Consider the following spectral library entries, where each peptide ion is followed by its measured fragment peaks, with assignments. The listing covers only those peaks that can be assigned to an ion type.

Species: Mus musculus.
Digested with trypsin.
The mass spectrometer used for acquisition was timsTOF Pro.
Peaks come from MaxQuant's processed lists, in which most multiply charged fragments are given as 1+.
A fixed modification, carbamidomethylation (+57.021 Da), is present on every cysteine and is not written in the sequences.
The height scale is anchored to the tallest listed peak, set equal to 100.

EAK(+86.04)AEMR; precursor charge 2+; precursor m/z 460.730
289.13	2	y2-NH3
306.16	15	y2
397.21	31	b3-H2O
415.22	10	b3
417.19	2	y3-H2O
435.20	35	y3
468.25	11	b4-H2O
488.23	6	y4-H2O
489.21	2	y4-NH3
506.24	100	y4
597.29	6	b5-H2O
702.36	4	y5-H2O
720.37	48	y5
791.40	9	y6
Est. probability: 90%